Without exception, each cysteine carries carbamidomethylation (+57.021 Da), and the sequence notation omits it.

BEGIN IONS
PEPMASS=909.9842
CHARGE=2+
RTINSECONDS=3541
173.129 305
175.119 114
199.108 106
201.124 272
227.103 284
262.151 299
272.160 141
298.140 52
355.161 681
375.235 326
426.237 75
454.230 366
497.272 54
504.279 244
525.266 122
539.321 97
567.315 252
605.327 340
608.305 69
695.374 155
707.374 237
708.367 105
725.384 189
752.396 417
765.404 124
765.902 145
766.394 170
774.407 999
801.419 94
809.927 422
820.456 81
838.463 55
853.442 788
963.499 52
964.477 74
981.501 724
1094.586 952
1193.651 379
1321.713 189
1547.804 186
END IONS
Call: SIAPEQVLQTFTELSR (firm)
Mods: none
Theoretical neutral mass: 1817.9523 Da
Matched intensity: 94%
Backbone bonds with an ion: 13 of 15
Protein: Trehalase (TREH, O43280)
Location: 60-75
Neutral mass: 1817.954 Da
Residues the ladder does not order: S1-I2, P4-E5
Peak labels:
ion	m/z
a2	173.129
y1	175.119
int(PE-CO)	199.108
b2	201.124
int(PE)	227.103
y2	262.151
b3	272.160
int(APE)	298.140
int(PEQ)	355.161
y3	375.235
int(PEQV)	454.230
y4	504.279
int(PEQVL)	567.315
y5	605.327
b6-H2O	608.305
int(PEQVLQ)	695.374
b7-H2O	707.374
b7	725.384
y6	752.396
y13-H2O^2+	765.404
y13-NH3^2+	765.902
y13^2+	774.407
y14-NH3^2+	801.419
y14^2+	809.927
b8-H2O	820.456
b8	838.463
y7	853.442
y8-H2O	963.499
y8-NH3	964.477
y8	981.501
y9	1094.586
y10	1193.651
y11	1321.713
y13	1547.804

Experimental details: Sample from Homo sapiens. The peptide ions were fragmented by HCD.